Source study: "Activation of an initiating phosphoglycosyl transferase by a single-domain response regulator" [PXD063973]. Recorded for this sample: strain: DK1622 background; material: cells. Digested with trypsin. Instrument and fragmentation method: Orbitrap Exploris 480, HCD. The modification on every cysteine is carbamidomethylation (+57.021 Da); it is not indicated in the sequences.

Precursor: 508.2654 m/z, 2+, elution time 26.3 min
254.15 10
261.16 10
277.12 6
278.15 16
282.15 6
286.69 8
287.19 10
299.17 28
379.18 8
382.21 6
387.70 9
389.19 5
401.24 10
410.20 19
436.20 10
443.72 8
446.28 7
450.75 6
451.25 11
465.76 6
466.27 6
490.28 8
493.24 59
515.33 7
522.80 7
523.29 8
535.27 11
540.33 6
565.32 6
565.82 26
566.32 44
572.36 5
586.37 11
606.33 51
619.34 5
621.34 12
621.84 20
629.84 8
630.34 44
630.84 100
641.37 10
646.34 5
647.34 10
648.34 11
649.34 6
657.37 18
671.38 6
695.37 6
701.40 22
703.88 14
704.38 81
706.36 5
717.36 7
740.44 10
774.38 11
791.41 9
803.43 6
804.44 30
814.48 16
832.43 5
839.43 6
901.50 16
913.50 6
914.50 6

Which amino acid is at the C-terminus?
The residue is lysine (K).

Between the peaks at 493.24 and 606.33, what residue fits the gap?
A residue mass of 113.08, that of leucine or isoleucine (L/I), matches the observed gap of 113.09.

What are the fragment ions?
- 278.15: y2
- 493.24: y4
- 606.33: y5
- 791.41: y7
- 282.15: b3
- 410.20: b4
- 523.29: b5
- 389.19: y3-NH3
- 717.36: y6-NH3
- 774.38: y7-NH3
- 387.70: y7-NH3++
- 254.15: a3
- 382.21: a4
- 299.17: int LGQ

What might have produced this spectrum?
[-17.0265]-QLGQLSQMK 99%

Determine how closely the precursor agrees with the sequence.
The m/z should be 508.2657 in theory, so the error is -0.6 ppm.

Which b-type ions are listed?
b3, b4 and b5.

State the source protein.
Signal recognition particle protein (ffh, Q1D2W0), residues 451 to 459.